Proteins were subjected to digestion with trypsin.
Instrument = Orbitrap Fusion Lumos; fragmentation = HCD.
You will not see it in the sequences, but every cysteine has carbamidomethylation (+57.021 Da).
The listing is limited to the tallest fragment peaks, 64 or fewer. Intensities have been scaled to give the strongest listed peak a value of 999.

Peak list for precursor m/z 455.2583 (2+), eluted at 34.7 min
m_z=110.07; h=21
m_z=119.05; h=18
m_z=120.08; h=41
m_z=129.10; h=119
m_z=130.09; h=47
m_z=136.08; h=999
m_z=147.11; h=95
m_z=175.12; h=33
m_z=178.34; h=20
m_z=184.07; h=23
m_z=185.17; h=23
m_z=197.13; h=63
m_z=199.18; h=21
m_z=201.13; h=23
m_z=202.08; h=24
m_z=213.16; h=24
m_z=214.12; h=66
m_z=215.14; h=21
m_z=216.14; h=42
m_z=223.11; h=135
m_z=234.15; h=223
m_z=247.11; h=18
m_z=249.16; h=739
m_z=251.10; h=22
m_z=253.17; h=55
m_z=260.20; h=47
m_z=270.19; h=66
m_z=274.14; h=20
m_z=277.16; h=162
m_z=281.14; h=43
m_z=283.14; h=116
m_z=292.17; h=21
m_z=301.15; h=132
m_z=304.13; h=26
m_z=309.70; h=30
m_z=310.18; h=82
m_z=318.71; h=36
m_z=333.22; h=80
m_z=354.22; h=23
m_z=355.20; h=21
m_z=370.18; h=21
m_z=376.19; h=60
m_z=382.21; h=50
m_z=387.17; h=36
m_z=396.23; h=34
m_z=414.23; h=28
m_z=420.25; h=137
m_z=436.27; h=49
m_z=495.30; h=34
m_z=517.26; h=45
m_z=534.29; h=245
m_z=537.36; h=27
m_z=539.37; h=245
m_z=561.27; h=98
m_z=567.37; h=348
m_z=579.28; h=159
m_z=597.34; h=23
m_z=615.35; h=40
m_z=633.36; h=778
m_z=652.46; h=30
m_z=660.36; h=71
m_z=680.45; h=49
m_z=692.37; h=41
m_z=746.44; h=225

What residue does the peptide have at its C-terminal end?
K (lysine).

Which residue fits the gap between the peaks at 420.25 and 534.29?
The gap amounts to 114.04; the matching residue is asparagine (N) at residue mass 114.04.

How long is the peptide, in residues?
8 residues long.

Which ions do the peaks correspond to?
- y1 +K, 147.11
- y2 +S, 234.15
- y3 +V, 333.22
- y4 +S, 420.25
- y5 +N, 534.29
- y6 +V, 633.36
- y7 +L, 746.44
- b2 +YL, 277.16
- y1-18, 129.10
- y1-17, 130.09
- y2-18, 216.14
- y5-17, 517.26
- y6-18, 615.35
- a2, 249.16
- NS-18 internal, 184.07
- LV-28 internal, 185.17
- NS internal, 202.08
- LV internal, 213.16
- VN internal, 214.12
- SVS internal, 274.14
- VNS-18 internal, 283.14
- VNS internal, 301.15
- LVNS internal, 414.23
- immonium Y, 136.08

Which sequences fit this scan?
YLVNSVSK
Assignment confidence: 0.99

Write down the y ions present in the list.
y1, y2, y3, y4, y5, y6 and y7.